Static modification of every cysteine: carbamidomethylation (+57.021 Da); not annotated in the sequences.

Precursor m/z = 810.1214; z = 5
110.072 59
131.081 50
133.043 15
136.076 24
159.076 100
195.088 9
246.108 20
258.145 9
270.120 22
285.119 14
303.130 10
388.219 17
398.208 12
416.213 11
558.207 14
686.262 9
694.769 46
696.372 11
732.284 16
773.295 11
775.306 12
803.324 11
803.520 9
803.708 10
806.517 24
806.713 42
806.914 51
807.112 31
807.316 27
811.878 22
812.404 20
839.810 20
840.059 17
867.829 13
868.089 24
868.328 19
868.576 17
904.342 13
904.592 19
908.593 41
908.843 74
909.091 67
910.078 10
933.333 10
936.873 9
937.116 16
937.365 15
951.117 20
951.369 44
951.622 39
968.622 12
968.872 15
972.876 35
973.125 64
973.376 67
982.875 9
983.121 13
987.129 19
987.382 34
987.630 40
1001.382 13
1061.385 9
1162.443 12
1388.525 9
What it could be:
* TGSGLYLGHCELCECN(+0.98)GHSDLCHPETGACSQCQHN - 0.85
* TGSGLYLGHCELCECNGHSDLCHPETGACSQCQHN with an M+1 precursor - 0.05
Either deamidation, or the instrument picked a heavier isotope.
Error: +2.6 ppm | Matched intensity: 43% | Bonds covered: 13 of 34 | From protein: Basement membrane-specific heparan sulfate proteoglycan core protein (HSPG2, P98160) | Residues: 1551-1585 | Organism: Homo sapiens | Neutral mass: 4045.571 Da | Order taken from the database: T1-G2, Y6-N16, G17-H23, P24-E25, G27-A28, C32-Q33, H34-N35
Fragment matches (top candidate): imm H (110.07) | a2 (131.08) | imm C(cam) (133.04) | imm Y (136.08) | b2 (159.08) | b3 (246.11) | internal SGL (258.15) | y2 (270.12) | b4-H2O (285.12) | b4 (303.13) | a5 (388.22) | b5-H2O (398.21) | b5 (416.21) | y4 (558.21) | y5 (686.26) | y12 2+ (694.77) | y19 3+ (732.28) | y6 (773.30) | parent-H2O 5+ (806.52) | parent-NH3 5+ (806.71) | parent-NH3 5+ isotope (806.91) | parent-NH3 5+ 2nd isotope (807.11) | parent-NH3 5+ 3rd isotope (807.32) | y7 (933.33) | y9 (1061.39) | y10 (1162.44) | y12 (1388.53)

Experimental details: The specimen is from Homo sapiens. The study characterizes the proteome of organ-confined prostate tumors and adjacent non-malignant prostate tissue from formalin-fixed paraffin-embedded radical prostatectomy specimens. Each sample was spiked with a Super-SILAC reference and fractionated before LC-MS/MS; this part holds a subset of the tumor and non-malignant samples. Recorded for this sample: material: prostate tissue (FFPE radical prostatectomy); extract: whole cell protein extract, SAX fractionated; method: Super-SILAC spike-in reference, Q Exactive. Frag. method: HCD.